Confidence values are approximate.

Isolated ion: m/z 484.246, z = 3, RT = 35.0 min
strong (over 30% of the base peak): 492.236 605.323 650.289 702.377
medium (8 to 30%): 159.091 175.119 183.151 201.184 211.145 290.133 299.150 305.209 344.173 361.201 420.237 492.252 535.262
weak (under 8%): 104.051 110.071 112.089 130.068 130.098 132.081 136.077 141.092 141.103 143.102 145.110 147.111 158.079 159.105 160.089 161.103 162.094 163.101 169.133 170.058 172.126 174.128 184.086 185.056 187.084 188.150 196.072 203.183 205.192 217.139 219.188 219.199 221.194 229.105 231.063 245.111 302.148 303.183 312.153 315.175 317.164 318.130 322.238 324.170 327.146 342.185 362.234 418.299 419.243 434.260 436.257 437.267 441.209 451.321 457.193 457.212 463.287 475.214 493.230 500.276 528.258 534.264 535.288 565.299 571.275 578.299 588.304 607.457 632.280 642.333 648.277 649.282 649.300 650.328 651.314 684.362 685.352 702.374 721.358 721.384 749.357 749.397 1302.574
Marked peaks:
y1: 175.119
y2: 361.201
y3: 492.236
y4: 605.323
y5: 702.374
b1: 420.237
b2: 535.262
b3: 650.289
b4: 749.357
y2-17: 344.173
y3-17: 475.214
y4-17: 588.304
y5-17: 685.352
b3-18: 632.280
a4: 721.358
PL internal: 211.145
DVP internal: 312.153
PLM internal: 342.185
PLMW internal: 528.258
imm. M: 104.051
imm. W: 159.091
whole tag: 305.209
Suggested sequence: [iTRAQ8plex]-DDDVPLMWR
Confidence: confident
Organism: Mus musculus
Precursor neutral mass: 1449.716 Da
Stretches of unproven order: none

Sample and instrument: Sample origin: Mus musculus. Experimental condition: material: cultured fibroblast cells; time: 24 h treatment; medium: DMEM with 10% fetal bovine serum; mixed in run: normal NIH-3T3 and Ras-transformed NIH-3T3 cells treated with vehicle (DMSO), geldanamycin, PU-H71 or pochoxime A. The proteins underwent trypsin digestion. Data acquired on TripleTOF 5600.